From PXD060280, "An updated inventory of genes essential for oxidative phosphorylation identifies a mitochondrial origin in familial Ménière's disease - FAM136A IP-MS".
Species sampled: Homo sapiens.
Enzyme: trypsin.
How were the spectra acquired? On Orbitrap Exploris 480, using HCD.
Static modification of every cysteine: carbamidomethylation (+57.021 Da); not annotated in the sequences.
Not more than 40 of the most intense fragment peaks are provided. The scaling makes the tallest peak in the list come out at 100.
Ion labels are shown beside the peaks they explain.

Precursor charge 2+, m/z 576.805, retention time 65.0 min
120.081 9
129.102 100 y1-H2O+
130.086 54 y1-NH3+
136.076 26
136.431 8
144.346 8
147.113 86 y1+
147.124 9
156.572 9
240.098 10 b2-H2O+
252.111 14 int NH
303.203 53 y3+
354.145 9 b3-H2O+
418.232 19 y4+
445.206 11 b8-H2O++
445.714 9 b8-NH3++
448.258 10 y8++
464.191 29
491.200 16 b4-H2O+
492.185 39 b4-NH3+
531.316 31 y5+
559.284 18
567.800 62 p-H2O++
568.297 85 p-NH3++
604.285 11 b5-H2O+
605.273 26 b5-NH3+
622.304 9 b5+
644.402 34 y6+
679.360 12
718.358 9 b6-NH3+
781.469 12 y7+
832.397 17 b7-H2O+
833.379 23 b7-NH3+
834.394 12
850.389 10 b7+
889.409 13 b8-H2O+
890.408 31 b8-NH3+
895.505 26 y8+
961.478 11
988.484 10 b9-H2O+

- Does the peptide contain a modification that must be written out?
  None to report.

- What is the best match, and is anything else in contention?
  - QENHIIDGVK: 0.99

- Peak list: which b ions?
  b5 and b7.